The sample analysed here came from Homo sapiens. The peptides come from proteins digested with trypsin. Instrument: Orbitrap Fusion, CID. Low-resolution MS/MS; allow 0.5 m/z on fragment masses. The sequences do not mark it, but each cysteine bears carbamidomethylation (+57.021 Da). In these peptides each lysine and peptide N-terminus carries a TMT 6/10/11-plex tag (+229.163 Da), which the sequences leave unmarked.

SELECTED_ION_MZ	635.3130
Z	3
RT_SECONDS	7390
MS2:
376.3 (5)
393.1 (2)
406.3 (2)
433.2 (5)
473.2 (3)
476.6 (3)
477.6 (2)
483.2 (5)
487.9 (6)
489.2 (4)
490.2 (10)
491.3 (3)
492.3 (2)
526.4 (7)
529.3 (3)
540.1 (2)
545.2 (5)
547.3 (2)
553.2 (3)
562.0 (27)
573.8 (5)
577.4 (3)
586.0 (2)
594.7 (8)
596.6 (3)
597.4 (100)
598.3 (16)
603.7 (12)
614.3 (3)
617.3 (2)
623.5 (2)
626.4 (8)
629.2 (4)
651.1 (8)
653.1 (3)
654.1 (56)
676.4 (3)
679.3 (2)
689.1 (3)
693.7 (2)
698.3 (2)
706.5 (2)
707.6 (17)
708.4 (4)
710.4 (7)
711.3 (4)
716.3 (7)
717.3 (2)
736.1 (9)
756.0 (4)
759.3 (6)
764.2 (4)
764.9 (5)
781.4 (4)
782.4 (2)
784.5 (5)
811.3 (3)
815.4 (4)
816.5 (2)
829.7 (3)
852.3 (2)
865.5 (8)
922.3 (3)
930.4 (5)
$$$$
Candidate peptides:
* NPQELYDVYCFAR	good, 90%
Chemical formula: C83[13C]4H127N20[15N]O25S
Calculated monoisotopic mass: 1902.9137 Da
Error: +1.8 ppm
Explained intensity: 7%
Bond coverage: 5 of 12
Source protein: Neurocan core protein (NCAN, O14594)
Residues: 244-256
Neutral mass: 1902.917 Da
Order taken from the database: N1-E4, L5-Y6, C10-R13
What each peak is: y4 at 553.2, y9 2+ at 603.7, y5 at 716.3, y5 13C at 717.3, y6 at 815.4, y6 13C at 816.5, y7 at 930.4